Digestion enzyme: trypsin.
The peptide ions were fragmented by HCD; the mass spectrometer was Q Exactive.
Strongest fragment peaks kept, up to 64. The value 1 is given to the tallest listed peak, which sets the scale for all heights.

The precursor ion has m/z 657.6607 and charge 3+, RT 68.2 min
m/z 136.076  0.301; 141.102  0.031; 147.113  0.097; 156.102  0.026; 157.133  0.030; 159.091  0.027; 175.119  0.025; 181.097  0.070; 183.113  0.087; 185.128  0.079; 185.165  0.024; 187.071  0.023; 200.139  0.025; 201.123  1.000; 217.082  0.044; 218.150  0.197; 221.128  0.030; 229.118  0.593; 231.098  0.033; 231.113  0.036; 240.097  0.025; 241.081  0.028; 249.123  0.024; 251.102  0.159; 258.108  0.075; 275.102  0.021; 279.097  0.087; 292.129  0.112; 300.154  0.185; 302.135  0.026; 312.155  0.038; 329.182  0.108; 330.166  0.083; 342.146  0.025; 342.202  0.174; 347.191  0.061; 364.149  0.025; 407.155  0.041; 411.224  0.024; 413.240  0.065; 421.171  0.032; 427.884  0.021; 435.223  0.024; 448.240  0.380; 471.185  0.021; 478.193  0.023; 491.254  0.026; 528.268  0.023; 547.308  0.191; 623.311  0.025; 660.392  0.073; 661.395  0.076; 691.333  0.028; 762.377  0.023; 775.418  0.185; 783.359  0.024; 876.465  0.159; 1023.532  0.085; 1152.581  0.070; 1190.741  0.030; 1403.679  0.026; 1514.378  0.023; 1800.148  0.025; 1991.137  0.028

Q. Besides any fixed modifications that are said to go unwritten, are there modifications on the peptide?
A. No, nothing to report.

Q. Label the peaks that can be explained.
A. Imm-Y (136.076) | y1 (147.113) | internal LA-CO (157.133) | internal LA (185.128) | internal AD (187.071) | y2-H2O (200.139) | a2 (201.123) | internal TD (217.082) | y2 (218.150) | internal FT-CO (221.128) | b2 (229.118) | internal TE (231.098) | internal FT-H2O (231.113) | internal QE-H2O (240.097) | internal FT (249.123) | internal DY-CO (251.102) | internal QE (258.108) | internal DY (279.097) | internal YQ (292.129) | internal LAD (300.154) | internal TEA (302.135) | y3-H2O (329.182) | y3-NH3 (330.166) | b3 (342.202) | y3 (347.191) | internal FTD (364.149) | internal DYQ (407.155) | b4 (413.240) | internal YQE (421.171) | y4 (448.240) | internal ADYQ (478.193) | b5 (528.268) | y5 (547.308) | y6 (660.392) | b6 (691.333) | y7 (775.418) | y8 (876.465) | y9 (1023.532) | y10 (1152.581)

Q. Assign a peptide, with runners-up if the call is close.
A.
* DLLADYQEFTDLVTEAK [0.99]